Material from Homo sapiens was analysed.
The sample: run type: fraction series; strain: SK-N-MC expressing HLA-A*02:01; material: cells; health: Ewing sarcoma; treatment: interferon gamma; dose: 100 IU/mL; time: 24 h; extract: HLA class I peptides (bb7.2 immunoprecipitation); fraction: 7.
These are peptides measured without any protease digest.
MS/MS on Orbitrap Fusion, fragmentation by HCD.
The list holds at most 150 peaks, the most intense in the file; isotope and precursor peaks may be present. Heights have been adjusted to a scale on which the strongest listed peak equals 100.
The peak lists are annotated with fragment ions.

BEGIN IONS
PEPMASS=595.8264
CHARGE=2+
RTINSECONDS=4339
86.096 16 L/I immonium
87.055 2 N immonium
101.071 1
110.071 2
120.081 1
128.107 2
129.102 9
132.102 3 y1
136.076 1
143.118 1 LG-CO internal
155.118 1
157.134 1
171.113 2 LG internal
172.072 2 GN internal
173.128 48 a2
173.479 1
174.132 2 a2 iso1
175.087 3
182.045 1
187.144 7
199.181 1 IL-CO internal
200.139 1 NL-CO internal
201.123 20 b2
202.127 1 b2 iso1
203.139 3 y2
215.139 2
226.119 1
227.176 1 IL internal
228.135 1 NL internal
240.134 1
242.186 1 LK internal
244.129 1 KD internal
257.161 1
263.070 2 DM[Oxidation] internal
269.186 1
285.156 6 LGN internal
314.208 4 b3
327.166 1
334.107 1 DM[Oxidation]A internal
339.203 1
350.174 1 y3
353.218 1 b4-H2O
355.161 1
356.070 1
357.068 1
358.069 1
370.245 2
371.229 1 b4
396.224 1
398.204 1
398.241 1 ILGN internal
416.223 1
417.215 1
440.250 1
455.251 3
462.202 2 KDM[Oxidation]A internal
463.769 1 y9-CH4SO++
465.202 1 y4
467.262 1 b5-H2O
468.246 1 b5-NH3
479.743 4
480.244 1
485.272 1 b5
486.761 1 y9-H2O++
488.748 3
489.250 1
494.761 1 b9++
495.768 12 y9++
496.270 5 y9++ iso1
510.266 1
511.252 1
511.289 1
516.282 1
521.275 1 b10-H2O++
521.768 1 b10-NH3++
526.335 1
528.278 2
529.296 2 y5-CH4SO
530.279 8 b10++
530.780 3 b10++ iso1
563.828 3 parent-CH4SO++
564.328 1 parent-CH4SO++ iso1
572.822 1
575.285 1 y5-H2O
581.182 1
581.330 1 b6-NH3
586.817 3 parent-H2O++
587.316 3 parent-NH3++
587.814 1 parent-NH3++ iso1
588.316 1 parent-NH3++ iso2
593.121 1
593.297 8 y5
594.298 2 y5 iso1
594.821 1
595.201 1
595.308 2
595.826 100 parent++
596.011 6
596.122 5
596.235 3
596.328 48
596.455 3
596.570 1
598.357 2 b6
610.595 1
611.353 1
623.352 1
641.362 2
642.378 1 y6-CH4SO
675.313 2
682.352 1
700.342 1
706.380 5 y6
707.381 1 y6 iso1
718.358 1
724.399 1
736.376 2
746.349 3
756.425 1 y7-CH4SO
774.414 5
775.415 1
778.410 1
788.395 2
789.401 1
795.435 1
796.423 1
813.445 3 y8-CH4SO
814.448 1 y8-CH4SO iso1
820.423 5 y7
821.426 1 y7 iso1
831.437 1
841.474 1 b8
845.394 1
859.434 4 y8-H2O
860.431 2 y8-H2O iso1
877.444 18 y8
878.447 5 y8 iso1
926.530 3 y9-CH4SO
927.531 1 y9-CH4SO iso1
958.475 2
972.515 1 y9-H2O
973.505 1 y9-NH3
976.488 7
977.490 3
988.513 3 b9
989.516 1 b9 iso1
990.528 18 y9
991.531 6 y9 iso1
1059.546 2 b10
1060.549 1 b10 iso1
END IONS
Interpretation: SILGNLKDM[Oxidation]AL
Estimated confidence: almost certain, 99%
Could also be: none in contention
Molecular formula: C51H91N13O17S
Precursor error: +0.5 ppm
Intensity explained: 68%
Bond coverage: 9 of 10
Protein's organism: Homo sapiens
Stretches of unproven order: S1-I2